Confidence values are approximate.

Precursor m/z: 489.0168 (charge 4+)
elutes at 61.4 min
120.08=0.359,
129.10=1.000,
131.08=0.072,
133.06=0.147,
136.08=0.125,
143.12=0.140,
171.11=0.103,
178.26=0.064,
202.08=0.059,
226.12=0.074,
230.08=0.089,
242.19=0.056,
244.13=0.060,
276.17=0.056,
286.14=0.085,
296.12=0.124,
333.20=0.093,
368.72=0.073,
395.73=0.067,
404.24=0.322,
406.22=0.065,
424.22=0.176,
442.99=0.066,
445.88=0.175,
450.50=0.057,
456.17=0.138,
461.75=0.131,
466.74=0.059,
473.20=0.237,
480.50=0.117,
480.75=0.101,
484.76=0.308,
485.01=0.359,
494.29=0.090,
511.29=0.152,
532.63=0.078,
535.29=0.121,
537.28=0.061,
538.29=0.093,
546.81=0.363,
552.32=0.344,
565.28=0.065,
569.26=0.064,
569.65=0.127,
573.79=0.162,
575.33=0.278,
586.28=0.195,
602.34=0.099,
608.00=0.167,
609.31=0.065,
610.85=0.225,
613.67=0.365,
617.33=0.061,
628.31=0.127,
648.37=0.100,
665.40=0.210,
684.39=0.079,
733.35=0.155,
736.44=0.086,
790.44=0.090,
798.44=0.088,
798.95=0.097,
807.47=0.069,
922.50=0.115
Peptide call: NDKDLFKAVDAALKKYN
Confidence: confident
Explained intensity: 76%
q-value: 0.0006
Precursor neutral mass: 1952.038 Da
Ions assigned: 613.67 (y16+++); 546.81 (y10++); 120.08 (imm. F); 485.01 (prec-NH3++++ isotope); 552.32 (y4); 404.24 (y7++); 484.76 (prec-NH3++++); 575.33 (y15+++); 473.20 (b4); 610.85 (y11++); 665.40 (y5); 586.28 (b5); 424.22 (y3); 573.79 (b10++); 733.35 (b6); 511.29 (y9++); 133.06 (y1); 143.12 (AV-CO internal); 456.17 (b4-NH3); 461.75 (y8++); 136.08 (imm. Y); 296.12 (y2); 535.29 (y4-NH3); 922.50 (y8); 171.11 (AV internal); 648.37 (y5-NH3); 602.34 (y11-NH3++); 798.95 (y14++ isotope); 538.29 (y10-NH3++); 333.20 (y5++); 790.44 (y7-NH3); 494.29 (y13+++); 230.08 (b2); 798.44 (y14++); 736.44 (y6); 286.14 (AVD internal); 684.39 (y12++); 532.63 (y14+++); 368.72 (y6++); 807.47 (y7); 395.73 (y7-NH3++); 565.28 (b10-NH3++); 609.31 (b11++); 569.26 (b5-NH3); 244.13 (DK internal); 466.74 (b8++); 202.08 (a2); 242.19 (LK internal); 276.17 (FK internal)

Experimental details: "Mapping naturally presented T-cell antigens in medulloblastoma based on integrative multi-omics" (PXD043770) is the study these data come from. This one is from Homo sapiens. No protease was added before measurement. Peptides were fragmented with HCD and the spectra were recorded on Orbitrap Fusion Lumos.